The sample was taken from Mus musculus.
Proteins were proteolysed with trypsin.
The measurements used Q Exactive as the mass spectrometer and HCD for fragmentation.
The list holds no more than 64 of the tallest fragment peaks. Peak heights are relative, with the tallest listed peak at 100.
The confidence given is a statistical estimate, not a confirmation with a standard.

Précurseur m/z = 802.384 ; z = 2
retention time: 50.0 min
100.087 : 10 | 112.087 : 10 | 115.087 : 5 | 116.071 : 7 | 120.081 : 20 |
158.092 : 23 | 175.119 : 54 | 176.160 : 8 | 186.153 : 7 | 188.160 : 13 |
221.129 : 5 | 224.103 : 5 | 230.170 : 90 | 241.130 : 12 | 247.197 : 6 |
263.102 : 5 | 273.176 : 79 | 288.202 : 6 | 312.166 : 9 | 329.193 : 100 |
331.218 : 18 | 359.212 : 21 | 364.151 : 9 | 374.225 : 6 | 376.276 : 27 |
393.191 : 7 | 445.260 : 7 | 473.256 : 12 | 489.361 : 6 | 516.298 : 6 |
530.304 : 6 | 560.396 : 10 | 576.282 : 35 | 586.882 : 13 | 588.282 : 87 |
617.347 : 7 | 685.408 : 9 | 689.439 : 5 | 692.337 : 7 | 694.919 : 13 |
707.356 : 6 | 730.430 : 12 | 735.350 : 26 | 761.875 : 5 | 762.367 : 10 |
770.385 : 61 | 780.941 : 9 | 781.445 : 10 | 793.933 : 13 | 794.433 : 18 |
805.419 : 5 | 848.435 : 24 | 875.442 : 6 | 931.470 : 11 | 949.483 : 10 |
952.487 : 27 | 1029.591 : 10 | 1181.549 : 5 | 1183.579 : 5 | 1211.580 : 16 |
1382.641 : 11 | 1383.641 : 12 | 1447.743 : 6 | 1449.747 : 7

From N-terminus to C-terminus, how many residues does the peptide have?
11 residues.

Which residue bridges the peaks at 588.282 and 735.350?
A difference of 147.068 is observed; it matches phenylalanine (F), residue mass 147.068.

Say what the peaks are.
175.119 → y1 +R
393.191 → y3 +AM[Oxidation]
359.212 → b1 +[TMT6plex]-E
473.256 → b2 +N
588.282 → b3 +D
735.350 → b4 +F
848.435 → b5 +L
949.483 → b6 +T
1211.580 → b8 +FD
158.092 → y1-NH3
329.193 → y3-CH4SO
692.337 → y6-CH4SO
805.419 → y7-CH4SO
952.487 → y8-CH4SO
931.470 → b6-H2O
331.218 → a1
445.260 → a2
707.356 → a4
1183.579 → a8
770.385 → parent-CH4SO²⁺
364.151 → internal TFD
112.087 → imm R-NH3
120.081 → imm F
230.170 → cleaved tag

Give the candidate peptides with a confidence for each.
{"[TMT6plex]-ENDFLTFDAM[Oxidation]R": 0.99}

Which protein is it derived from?
General transcription and DNA repair factor IIH helicase subunit XPD (Ercc2, O08811), residues 648 to 658.